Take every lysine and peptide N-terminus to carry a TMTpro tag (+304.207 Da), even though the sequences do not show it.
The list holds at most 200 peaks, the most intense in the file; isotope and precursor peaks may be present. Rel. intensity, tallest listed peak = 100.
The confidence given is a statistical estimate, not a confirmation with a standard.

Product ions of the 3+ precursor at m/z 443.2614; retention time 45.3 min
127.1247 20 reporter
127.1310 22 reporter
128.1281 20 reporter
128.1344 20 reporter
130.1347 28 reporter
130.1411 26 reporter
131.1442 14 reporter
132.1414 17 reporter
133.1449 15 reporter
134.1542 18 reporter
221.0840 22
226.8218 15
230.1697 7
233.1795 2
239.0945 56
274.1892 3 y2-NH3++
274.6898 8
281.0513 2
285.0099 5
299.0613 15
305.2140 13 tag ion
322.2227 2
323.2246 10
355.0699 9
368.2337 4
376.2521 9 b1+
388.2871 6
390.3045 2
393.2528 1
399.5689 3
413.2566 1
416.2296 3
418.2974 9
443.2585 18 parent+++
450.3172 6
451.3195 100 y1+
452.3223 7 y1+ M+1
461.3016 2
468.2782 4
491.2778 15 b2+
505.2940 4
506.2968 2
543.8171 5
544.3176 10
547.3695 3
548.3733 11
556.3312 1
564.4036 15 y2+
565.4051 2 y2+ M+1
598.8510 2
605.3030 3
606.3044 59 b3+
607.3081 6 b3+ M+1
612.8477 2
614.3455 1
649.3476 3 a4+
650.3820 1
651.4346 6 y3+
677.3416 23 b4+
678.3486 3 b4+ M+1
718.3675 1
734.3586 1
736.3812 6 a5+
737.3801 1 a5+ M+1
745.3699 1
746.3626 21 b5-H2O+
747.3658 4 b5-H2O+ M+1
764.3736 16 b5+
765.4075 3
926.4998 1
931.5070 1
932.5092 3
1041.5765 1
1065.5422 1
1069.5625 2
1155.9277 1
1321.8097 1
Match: ADDASLK, near certain
Mods: only the fixed ones
Monoisotopic mass: 1326.7640 Da
Matched intensity: 67%
Cleavages seen: 6 of 6
Protein match: DNA-directed RNA polymerase subunit beta (rpoB, Q6MJ09)
Location: 1201-1207
Taxon: Bdellovibrio bacteriovorus
Measured neutral mass: 1326.762 Da
Order not shown by the fragments: none

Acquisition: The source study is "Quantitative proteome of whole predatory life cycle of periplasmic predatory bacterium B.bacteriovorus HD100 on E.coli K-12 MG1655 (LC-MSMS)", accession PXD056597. Sample from Bdellovibrio bacteriovorus HD100. Sample details: strain: HD100 and K-12 MG1655; material: cell pellet; genotype: wild type; medium: Ca/HEPES buffer. Digestion: trypsin. Run on Orbitrap Fusion Lumos.